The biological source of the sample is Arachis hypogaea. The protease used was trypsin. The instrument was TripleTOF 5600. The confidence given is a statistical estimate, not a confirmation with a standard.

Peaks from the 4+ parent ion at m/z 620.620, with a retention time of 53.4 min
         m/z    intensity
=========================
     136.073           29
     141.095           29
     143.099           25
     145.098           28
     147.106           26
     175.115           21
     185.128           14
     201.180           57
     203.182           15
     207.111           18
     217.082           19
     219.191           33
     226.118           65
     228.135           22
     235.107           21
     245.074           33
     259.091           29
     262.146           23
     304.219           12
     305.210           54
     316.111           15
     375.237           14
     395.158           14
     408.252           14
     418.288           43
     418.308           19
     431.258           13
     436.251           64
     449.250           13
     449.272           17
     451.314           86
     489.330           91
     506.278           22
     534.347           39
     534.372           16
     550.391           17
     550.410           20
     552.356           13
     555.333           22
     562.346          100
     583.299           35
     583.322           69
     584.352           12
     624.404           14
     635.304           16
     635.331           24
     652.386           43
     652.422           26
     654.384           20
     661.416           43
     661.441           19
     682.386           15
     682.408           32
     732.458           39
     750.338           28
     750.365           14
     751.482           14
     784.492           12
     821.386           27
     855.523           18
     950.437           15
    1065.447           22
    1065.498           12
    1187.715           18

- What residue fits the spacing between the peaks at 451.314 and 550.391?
  The gap amounts to 99.077; the matching residue is valine (V) at residue mass 99.068.

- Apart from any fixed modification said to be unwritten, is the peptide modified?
  Yes; an iTRAQ 8-plex tag on the N-terminus and an iTRAQ 8-plex tag on K18.

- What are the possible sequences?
  [+304.2054]-SGLVALNLDLPQVASFVK[+304.2054] [high, 99%]

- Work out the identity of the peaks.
  m/z 562.346: b3
m/z 451.314: y1
m/z 661.416: b4
m/z 534.347: a3
m/z 732.458: b5
m/z 1187.715: b9
m/z 855.523: y5
m/z 449.272: b2
m/z 550.391: y2
m/z 431.258: b2-H2O
m/z 784.492: y4